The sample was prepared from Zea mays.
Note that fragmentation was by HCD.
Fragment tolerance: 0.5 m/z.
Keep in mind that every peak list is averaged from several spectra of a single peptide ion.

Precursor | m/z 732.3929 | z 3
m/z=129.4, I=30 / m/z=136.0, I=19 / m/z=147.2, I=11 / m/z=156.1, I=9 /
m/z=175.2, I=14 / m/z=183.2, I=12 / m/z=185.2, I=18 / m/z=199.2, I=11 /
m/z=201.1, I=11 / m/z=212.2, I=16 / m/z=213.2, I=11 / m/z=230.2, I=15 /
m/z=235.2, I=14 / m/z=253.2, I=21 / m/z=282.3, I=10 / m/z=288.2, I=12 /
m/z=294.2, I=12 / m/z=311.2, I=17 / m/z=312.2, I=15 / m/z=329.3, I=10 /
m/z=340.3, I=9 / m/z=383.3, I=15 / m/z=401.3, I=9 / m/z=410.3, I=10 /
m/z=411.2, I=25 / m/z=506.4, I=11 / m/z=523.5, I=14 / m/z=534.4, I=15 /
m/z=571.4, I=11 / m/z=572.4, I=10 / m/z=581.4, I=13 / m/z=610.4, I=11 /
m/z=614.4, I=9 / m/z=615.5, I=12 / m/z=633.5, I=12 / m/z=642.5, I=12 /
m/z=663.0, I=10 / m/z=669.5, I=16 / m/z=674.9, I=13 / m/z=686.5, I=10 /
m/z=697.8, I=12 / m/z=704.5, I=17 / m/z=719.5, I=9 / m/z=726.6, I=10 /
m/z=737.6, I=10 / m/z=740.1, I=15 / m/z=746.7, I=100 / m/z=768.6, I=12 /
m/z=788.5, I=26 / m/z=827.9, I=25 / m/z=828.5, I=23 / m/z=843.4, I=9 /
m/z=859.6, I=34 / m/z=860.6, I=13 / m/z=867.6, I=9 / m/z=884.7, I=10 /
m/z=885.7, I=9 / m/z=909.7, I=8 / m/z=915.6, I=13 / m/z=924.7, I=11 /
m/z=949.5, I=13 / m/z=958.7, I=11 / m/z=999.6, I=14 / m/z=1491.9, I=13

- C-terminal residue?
  K, lysine.

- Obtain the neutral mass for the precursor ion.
  Evaluating 3 × (m/z − 1.00728) gives 2194.157 Da.

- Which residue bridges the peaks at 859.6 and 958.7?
  They sit 99.1 apart, and that matches valine (V) (residue mass 99.1).

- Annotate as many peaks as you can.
  746.7 (y16^2), 859.6 (y8), 788.5 (y7), 827.9 (y17^2), 311.2 (b3-H2O), 704.5 (b6 or b15^2), 669.5 (y14^2), 212.2 (b2-H2O), 230.2 (b2), 523.5 (b5-H2O), 915.6 (b9), 1491.9 (y16), 860.6 (y8 isotope), 697.8 (y15^2), 147.2 (y1), 610.4 (b13-H2O^2), 958.7 (y9), 410.3 (b4-H2O), 737.6 (y16-H2O^2), 329.3 (b3), 884.7 (y18^2), 686.5 (b6-H2O), 726.6 (parent-H2O^3)

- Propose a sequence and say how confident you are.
  QTVVLYPGGGAGHVAPMTQLAK (99%)